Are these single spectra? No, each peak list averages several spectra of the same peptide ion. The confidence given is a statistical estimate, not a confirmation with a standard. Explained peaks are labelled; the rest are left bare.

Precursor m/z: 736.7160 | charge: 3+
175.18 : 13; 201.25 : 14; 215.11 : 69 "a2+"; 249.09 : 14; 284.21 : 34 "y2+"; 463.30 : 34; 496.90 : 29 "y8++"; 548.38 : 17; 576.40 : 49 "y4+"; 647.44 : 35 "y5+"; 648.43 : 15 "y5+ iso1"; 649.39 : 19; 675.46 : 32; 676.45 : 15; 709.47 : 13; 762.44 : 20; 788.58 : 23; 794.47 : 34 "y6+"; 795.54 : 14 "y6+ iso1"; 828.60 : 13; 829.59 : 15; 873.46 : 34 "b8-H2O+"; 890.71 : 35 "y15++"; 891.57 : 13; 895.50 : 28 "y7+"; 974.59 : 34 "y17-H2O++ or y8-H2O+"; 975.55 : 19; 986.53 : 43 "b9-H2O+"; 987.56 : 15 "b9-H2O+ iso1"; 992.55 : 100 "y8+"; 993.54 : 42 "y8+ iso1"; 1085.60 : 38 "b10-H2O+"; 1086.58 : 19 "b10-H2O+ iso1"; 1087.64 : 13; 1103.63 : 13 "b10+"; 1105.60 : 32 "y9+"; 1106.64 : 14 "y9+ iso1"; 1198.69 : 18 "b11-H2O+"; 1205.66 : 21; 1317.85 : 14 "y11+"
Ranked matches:
1. ELDAPVEHIVLPTFAYEHK: 99%
Chemical formula: C103H154N24O30 | Calculated mass: 2207.1263 Da | Share of listed intensity explained: 71% | Bond coverage: 9 of 18

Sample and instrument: Derived from Zea mays. Fragmentation used: HCD. Fragment tolerance: 0.5 m/z.